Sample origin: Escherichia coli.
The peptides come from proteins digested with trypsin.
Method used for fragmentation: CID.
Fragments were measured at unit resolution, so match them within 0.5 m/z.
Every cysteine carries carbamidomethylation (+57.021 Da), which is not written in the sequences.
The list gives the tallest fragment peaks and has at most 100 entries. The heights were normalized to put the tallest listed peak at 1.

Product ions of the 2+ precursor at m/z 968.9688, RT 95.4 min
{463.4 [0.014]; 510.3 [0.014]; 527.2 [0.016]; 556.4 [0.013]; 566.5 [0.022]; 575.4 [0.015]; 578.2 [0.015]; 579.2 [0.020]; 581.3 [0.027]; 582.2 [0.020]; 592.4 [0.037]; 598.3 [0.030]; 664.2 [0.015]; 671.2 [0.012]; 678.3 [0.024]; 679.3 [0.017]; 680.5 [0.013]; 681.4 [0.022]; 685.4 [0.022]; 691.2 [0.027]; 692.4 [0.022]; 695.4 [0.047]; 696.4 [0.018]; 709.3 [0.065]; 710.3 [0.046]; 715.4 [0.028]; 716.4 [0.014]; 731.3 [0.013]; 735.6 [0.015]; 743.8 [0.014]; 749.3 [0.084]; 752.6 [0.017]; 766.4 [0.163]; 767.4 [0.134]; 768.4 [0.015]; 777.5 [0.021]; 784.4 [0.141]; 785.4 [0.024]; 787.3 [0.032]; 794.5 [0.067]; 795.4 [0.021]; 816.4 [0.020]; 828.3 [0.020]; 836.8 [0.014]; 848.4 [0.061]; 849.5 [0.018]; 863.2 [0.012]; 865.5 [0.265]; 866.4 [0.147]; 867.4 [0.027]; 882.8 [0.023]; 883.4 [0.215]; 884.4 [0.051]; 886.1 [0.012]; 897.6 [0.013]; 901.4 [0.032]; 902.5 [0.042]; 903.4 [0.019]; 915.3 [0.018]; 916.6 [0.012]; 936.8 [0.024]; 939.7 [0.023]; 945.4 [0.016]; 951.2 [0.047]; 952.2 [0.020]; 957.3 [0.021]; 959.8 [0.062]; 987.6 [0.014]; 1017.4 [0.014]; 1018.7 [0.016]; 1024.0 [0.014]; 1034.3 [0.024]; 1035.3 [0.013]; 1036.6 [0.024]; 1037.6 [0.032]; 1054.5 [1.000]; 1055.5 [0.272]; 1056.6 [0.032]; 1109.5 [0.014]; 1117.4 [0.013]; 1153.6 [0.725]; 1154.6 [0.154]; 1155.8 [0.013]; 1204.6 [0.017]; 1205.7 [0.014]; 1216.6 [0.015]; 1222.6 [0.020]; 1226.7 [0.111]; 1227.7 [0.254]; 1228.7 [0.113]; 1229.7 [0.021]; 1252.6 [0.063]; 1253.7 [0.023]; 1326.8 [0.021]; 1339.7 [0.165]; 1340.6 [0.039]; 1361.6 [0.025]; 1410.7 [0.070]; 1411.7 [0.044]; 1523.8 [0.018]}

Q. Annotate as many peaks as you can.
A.
715.4 → y5
957.3 → y7
1054.5 → y8
1153.6 → y9
1252.6 → y10
1339.7 → y11
1410.7 → y12
598.3 → b6
685.4 → b7
784.4 → b8
883.4 → b9
1222.6 → b12
581.3 → b6-17
766.4 → b8-18
865.5 → b9-18
716.4 → y5 M+1
785.4 → b8 M+1
884.4 → b9 M+1
1055.5 → y8 M+1
1154.6 → y9 M+1
1253.7 → y10 M+1
1340.6 → y11 M+1
1411.7 → y12 M+1

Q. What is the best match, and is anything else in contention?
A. ANLDLASVVPELDM[+15.9949]YDR
Chance of being right: 99%
Other contenders: none in contention

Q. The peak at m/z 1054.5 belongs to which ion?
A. For m/z 1054.5, the assignment is y8: the last 8 residues (PELDMYDR), charge 1+.

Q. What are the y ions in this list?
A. y5, y7, y8, y9, y10, y11 and y12.